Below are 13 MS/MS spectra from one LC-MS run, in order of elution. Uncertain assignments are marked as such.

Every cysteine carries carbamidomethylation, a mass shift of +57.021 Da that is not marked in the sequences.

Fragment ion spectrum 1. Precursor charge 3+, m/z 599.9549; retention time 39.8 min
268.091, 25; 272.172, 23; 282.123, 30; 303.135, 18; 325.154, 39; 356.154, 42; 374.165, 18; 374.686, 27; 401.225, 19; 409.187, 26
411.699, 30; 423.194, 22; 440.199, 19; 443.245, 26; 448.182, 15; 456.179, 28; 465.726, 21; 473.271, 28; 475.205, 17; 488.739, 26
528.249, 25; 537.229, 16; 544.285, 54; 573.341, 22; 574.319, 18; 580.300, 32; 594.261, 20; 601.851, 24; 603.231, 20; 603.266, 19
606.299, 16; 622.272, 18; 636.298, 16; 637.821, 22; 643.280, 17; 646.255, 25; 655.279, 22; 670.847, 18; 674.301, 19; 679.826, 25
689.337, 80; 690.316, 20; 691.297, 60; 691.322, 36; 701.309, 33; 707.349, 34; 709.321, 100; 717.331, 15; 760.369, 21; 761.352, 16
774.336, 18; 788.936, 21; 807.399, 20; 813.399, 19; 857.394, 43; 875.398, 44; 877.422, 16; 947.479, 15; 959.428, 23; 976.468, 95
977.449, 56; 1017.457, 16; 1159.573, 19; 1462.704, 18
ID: no reliable match

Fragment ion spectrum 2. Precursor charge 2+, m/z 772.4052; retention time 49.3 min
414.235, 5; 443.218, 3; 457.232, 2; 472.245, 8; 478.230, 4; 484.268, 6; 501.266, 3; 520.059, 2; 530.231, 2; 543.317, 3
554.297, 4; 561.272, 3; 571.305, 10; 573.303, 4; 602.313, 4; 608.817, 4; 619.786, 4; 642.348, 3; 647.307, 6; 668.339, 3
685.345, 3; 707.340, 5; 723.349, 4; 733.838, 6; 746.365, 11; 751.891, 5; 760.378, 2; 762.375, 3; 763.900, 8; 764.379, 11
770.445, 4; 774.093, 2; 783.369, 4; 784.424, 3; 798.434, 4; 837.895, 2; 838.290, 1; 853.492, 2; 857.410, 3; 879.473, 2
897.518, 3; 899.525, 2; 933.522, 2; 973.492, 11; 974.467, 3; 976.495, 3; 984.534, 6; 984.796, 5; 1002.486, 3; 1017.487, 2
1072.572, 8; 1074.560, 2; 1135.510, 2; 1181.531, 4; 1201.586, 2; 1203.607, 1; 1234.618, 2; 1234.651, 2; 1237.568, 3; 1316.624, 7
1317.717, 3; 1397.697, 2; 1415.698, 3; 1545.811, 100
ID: KVDEVNLVSSYYK
Confidence: 99%
Competing matches: none close
Theoretical neutral mass: 1542.7930 Da
Backbone bonds with an ion: 11 of 12
From protein: DUF3570 domain-containing protein (SAMN05444388_12510, A0A1M5W928)
Termini: one end was not made by the enzyme
Marked peaks:
414.235 → internal NLVS
472.245 → b4
484.268 → b9-NH3^2
571.305 → b5
608.817 → b11-H2O^2
647.307 → y5
685.345 → b6
746.365 → y6
763.900 → precursor-NH3^2
798.434 → b7
879.473 → b8-H2O
897.518 → b8
973.492 → y8
984.534 → b9
1072.572 → y9
1201.586 → y10
1234.618 → b11
1316.624 → y11
1397.697 → b12
1415.698 → y12

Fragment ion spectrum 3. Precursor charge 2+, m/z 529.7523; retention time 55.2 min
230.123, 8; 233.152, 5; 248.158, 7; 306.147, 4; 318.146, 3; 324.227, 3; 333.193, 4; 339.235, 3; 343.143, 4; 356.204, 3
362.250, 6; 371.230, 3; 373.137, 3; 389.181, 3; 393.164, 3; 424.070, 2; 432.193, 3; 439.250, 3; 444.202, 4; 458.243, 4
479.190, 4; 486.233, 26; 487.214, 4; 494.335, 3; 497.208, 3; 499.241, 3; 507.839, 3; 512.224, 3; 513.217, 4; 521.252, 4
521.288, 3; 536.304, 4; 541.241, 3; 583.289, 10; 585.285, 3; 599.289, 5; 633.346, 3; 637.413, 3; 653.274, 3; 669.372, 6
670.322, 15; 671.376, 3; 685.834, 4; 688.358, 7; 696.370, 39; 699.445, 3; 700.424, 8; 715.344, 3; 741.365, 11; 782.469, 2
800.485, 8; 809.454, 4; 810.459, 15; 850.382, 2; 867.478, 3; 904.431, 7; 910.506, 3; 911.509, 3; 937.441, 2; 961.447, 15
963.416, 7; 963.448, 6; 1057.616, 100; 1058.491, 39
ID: PGYAAYASMK
Confidence: 85%
Competing matches: another sequence or form (15%)
Theoretical neutral mass: 1057.4903 Da
Backbone bonds with an ion: 5 of 9
Termini: one end was not made by the enzyme
Marked peaks:
318.146 → b3
389.181 → b4
444.202 → y8-NH3^2
599.289 → y5
670.322 → y6
741.365 → y7
904.431 → y8
961.447 → y9

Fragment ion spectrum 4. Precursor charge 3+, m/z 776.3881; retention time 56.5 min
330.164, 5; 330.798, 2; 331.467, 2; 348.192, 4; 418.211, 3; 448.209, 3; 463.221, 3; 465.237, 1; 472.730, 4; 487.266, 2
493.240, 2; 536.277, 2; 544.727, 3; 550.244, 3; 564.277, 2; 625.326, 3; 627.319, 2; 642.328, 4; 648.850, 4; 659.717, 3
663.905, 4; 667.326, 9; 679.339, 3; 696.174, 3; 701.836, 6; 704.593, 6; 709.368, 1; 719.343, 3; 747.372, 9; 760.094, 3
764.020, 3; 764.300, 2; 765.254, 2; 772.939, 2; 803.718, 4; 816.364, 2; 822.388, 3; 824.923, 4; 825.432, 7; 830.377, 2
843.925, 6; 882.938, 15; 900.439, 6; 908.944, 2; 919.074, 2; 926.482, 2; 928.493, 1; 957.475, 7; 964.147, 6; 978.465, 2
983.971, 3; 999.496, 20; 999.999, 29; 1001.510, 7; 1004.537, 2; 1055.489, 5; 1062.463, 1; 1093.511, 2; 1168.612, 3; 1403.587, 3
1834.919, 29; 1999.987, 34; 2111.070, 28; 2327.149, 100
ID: SEIYAN[+0.9840]NTHKIETSITTFEK
Confidence: 85%
Competing matches: SEIYANN[+0.9840]THKIETSITTFEK (10%)
Positional isomers that this scan does not fully resolve.
Theoretical neutral mass: 2326.1329 Da
Backbone bonds with an ion: 11 of 19
From protein: Phosphate acetyltransferase (SAMN05444388_10446, A0A1M5M4L0)
Marked peaks under the best match:
330.164 → b3
348.192 → internal IYA
463.221 → internal IYAN[+0.9840]
564.277 → b5
625.326 → y5
648.850 → y11^2
747.372 → y19^3
824.923 → y14^2
825.432 → y7
908.944 → y16-H2O^2
926.482 → y8
999.496 → y17^2
999.999 → y17^2 13C
1168.612 → y10
1834.919 → y16
2111.070 → y18
2327.149 → precursor

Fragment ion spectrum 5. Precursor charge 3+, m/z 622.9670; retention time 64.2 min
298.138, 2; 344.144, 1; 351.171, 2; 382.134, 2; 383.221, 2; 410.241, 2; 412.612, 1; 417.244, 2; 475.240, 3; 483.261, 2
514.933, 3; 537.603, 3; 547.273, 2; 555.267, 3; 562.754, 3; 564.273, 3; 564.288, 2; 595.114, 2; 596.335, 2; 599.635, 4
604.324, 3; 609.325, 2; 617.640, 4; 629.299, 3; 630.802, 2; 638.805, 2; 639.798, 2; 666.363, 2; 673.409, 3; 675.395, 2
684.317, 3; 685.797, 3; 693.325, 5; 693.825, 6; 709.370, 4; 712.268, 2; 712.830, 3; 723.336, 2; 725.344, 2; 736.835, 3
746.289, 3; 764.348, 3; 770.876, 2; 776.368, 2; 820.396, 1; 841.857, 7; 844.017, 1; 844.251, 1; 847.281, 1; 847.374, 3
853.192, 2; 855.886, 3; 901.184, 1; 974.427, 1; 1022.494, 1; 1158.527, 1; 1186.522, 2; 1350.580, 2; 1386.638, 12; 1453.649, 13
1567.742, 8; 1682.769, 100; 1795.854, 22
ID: no peptide assigned

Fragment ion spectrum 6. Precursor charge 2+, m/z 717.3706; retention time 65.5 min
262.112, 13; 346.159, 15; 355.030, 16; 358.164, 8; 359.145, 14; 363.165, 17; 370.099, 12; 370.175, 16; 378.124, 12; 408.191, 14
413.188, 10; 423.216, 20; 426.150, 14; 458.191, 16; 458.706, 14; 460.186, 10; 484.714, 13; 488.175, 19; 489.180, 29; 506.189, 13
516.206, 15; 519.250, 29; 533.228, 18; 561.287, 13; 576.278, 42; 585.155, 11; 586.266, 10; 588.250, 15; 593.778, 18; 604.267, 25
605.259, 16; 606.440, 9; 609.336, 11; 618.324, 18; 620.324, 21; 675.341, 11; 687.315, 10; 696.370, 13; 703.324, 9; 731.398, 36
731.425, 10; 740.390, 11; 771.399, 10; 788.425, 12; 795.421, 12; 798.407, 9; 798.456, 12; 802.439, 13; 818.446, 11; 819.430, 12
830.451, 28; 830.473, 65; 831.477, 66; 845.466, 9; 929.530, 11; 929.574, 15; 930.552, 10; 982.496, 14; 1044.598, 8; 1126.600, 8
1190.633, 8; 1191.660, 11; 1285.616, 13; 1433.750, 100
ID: AN[+0.9840]GFNVVIVDTAGR
Confidence: 85%
Competing matches: another sequence or form (15%)
Theoretical neutral mass: 1432.7310 Da
Backbone bonds with an ion: 6 of 13
From protein: Signal recognition particle protein (ffh, A0A1M5KVF0)
Marked peaks:
488.175 → b5-NH3
519.250 → y5
586.266 → b6-H2O
604.267 → b6
618.324 → y6
675.341 → a7
703.324 → b7
731.398 → y7
798.407 → b8-H2O
830.473 → y8
831.477 → y8 13C
929.530 → y9
1190.633 → y11

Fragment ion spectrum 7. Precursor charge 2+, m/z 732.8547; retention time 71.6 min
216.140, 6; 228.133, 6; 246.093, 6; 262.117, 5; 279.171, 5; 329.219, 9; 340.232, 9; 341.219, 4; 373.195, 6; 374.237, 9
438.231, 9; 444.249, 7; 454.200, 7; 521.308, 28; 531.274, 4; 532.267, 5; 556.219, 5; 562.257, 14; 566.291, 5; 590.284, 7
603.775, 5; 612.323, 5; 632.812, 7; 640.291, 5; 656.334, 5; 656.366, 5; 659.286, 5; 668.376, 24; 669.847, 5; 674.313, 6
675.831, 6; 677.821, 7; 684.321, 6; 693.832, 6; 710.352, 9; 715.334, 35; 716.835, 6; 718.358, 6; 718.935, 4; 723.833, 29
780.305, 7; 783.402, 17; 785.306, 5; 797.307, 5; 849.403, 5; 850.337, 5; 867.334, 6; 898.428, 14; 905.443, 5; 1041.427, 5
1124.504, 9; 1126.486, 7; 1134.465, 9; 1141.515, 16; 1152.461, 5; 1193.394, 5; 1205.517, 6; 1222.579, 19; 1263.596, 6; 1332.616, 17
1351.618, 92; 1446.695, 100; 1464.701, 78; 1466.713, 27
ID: IQ[-17.0265]VNEDDFFNLK
Confidence: 60%
Competing matches: IQVN[-17.0265]EDDFFNLK (10%); another sequence or form (30%)
Positional isomers that this scan does not fully resolve.
Marked peaks under the best match:
374.237 → y3
438.231 → b4
521.308 → y4
562.257 → y9-H2O^2
668.376 → y5
780.305 → b7-NH3
783.402 → y6
898.428 → y7
1141.515 → y9
1205.517 → b10
1222.579 → y10-H2O
1351.618 → y11
1464.701 → precursor

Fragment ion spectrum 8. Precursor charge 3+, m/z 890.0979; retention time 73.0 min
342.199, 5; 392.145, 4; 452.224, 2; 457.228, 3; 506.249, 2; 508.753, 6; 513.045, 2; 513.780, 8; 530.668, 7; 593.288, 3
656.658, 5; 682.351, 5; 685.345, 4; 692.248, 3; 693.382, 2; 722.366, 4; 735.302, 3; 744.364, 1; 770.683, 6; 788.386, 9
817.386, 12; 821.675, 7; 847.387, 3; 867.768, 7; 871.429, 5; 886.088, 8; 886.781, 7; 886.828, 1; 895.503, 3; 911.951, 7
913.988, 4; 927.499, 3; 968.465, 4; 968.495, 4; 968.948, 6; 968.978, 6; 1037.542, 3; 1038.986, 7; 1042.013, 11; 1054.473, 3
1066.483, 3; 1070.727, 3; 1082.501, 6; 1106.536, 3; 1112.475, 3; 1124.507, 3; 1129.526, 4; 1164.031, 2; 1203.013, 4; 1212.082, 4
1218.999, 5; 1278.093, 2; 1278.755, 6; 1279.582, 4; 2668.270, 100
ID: IDIDEFNN[+0.9840]TIEHPILDPSVTDNR
Confidence: 70%
Competing matches: IDIDEFN[+0.9840]NTIEHPILDPSVTDNR (15%); another sequence or form (15%)
Positional isomers that this scan does not fully resolve.
Marked peaks under the best match:
342.199 → b3
457.228 → b4
508.753 → y9^2
682.351 → y12^2
788.386 → y7
847.387 → b7
968.465 → y17^2
1042.013 → y18^2
1106.536 → y19^2
1164.031 → y20^2
1212.082 → y21-NH3^2
1278.093 → y22^2
2668.270 → precursor

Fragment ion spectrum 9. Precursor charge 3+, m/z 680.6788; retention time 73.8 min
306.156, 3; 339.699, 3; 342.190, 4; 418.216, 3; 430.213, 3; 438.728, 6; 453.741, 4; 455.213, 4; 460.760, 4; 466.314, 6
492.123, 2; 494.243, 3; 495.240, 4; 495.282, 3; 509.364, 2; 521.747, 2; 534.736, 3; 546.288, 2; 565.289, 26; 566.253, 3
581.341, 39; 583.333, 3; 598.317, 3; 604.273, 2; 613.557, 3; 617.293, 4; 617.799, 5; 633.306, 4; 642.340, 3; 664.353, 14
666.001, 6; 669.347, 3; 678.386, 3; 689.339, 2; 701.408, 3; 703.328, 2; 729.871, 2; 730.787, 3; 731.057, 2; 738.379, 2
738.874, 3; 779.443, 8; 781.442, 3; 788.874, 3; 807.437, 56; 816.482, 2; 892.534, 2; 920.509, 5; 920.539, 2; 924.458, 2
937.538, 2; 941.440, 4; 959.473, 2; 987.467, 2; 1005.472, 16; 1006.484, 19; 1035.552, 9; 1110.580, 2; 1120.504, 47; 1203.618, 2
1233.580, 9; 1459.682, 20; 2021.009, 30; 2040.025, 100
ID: RLPVDPEIDET[-18.0106]EVFWGR
Confidence: 60%
Competing matches: RLPVDPEIDETE[-18.0106]VFWGR (20%); RLPVDPEIDE[-18.0106]TEVFWGR (10%)
Positional isomers that this scan does not fully resolve.
Marked peaks under the best match:
339.699 → b6^2
418.216 → y3
430.213 → y7-NH3^2
438.728 → y7^2
455.213 → internal DPEI
460.760 → b8^2
466.314 → b4
494.243 → y8-H2O^2
565.289 → y4
581.341 → b5
617.293 → y10^2
617.799 → y10^2 13C
664.353 → y5
678.386 → b6
729.871 → b13-NH3^2
738.379 → b13^2
738.874 → b13^2 13C
779.443 → a7
807.437 → b7
920.509 → b8
924.458 → b16-H2O^2
987.467 → y8-H2O
1005.472 → y8
1006.484 → y8 13C
1035.552 → b9
1120.504 → y9
1233.580 → y10
1459.682 → y12
2040.025 → precursor

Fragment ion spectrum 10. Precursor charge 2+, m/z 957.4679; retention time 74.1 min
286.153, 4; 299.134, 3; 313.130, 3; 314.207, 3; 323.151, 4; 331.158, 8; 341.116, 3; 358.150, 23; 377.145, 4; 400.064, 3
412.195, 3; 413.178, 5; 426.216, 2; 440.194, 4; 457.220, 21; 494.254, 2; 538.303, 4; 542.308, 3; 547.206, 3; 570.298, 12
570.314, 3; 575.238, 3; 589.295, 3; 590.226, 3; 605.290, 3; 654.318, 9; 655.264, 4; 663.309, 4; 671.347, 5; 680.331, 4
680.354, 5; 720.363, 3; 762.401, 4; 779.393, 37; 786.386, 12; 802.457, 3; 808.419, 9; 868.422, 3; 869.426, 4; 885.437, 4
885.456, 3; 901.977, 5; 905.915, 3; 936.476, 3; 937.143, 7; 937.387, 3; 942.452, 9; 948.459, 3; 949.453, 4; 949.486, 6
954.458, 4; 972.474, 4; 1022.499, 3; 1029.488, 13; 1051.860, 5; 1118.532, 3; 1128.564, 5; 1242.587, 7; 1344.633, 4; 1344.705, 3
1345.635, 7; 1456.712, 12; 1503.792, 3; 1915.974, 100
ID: GNWVLTN[+0.9840]VSYPGSDYIK
Confidence: 80%
Competing matches: another sequence or form (20%)
Marked peaks:
314.207 → internal VLT
358.150 → b3
440.194 → b4-NH3
457.220 → b4
542.308 → a5
570.298 → b5
654.318 → b6-NH3
671.347 → b6
720.363 → y13-H2O^2
779.393 → y7
786.386 → b7
868.422 → b8-NH3
885.437 → b8
942.452 → y8
948.459 → precursor-H2O^2
954.458 → b9-H2O
972.474 → b9
1029.488 → y9
1118.532 → b10-NH3
1128.564 → y10
1344.633 → y12

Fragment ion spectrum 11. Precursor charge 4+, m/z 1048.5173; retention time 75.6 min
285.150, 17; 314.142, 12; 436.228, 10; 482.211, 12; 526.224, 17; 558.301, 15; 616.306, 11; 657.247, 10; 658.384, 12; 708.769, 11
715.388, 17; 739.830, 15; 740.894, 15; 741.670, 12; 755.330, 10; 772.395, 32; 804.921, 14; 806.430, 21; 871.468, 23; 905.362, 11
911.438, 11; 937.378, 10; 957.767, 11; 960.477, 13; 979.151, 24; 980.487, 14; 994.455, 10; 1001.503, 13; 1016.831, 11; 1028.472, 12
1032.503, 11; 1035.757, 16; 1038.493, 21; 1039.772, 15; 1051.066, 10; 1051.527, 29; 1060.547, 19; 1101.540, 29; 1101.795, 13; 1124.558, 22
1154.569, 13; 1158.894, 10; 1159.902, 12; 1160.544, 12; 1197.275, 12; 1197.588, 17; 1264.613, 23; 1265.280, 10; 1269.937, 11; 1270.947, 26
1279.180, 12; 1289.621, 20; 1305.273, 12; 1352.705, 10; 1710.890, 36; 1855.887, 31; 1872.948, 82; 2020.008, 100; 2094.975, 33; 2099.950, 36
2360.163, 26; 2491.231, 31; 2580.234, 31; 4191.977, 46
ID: NGLVSMLGVTNGNLNQSNEEVFYTAGPNTNTTHSPSILAK as its M+1 isotope
Confidence: 65%
Competing matches: NGLVSMLGVTN[+0.9840]GNLNQSNEEVFYTAGPNTNTTHSPSILAK (15%); another sequence or form (20%)
Marked peaks under the best match:
715.388 → b7
740.894 → y14^2
772.395 → b8
804.921 → y16^2
871.468 → b9
1001.503 → y19-H2O^2
1051.527 → y20-NH3^2
1124.558 → y21^2
1289.621 → y24^2
1352.705 → b14-H2O
1855.887 → y18-NH3
1872.948 → y18
2020.008 → y19
2360.163 → y22-NH3
2491.231 → y23

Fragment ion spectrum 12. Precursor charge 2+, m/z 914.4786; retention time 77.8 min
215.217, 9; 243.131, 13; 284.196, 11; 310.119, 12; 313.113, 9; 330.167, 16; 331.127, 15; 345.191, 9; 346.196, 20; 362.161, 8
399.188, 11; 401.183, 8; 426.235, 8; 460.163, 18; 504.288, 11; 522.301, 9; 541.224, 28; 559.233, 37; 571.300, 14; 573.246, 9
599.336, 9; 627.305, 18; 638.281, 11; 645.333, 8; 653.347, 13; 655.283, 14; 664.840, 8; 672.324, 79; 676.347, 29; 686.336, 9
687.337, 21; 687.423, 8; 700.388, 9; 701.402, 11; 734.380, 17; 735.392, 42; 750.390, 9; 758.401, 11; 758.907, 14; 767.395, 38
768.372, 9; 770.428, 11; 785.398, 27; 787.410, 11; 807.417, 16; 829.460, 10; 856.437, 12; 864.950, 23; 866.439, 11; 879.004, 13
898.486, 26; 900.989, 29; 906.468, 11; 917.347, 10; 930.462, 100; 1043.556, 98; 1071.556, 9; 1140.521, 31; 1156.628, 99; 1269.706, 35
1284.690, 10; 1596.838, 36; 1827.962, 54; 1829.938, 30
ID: VDQSELILN[-17.0265]VPDFVTR
Confidence: 75%
Competing matches: another sequence or form (25%)
Marked peaks:
243.131 → internal EL
330.167 → internal SEL
460.163 → internal DQSE
504.288 → y4-H2O
522.301 → y4
541.224 → b5-H2O
559.233 → b5
655.283 → b6-NH3
672.324 → b6
734.380 → y6
767.395 → b7-H2O
768.372 → b7-NH3
785.398 → b7
807.417 → y14^2
856.437 → y15-NH3^2
864.950 → y15^2
898.486 → b8
930.462 → y8
1043.556 → y9
1156.628 → y10
1269.706 → y11
1596.838 → y14-NH3

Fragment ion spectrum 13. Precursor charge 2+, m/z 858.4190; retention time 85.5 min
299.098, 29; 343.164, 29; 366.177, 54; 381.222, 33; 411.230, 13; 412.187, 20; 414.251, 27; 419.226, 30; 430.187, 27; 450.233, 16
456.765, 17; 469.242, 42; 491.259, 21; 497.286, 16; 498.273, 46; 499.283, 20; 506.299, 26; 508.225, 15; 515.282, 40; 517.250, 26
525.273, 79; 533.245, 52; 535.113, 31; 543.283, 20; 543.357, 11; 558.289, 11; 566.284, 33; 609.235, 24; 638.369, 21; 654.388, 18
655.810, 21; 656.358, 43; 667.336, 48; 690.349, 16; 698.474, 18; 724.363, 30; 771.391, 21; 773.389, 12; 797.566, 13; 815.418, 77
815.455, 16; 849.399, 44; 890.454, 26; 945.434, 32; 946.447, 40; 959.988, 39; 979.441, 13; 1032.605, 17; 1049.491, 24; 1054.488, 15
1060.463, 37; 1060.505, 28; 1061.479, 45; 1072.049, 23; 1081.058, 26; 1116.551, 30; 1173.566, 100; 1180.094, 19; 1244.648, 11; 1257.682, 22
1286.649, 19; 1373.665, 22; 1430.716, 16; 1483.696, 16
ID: N[+0.9840]GLGSILDMFTGGAFSK
Confidence: 95%
Competing matches: none close
Theoretical neutral mass: 1714.8236 Da
Backbone bonds with an ion: 8 of 16
From protein: Protein translocase subunit SecY (secY, A0A1M7D911)
Marked peaks:
343.164 → b4
412.187 → b5-H2O
430.187 → b5
491.259 → y5-H2O
515.282 → a6
525.273 → b6-H2O
543.283 → b6
566.284 → y6
656.358 → b7
667.336 → y7
771.391 → b8
849.399 → precursor-H2O^2
945.434 → y9
1049.491 → b10
1060.463 → y10
1173.566 → y11
1286.649 → y12
1373.665 → y13
1430.716 → y14

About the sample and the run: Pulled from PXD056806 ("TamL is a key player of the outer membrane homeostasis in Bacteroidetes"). The sample is from Flavobacterium johnsoniae. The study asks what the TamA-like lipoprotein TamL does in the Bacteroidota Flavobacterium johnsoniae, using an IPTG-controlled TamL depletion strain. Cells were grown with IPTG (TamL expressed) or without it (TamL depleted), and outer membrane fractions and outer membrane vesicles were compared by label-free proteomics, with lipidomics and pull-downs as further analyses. Experimental condition: medium: CYE medium. Protease for the digest: trypsin. Note that the instrument was timsTOF Pro.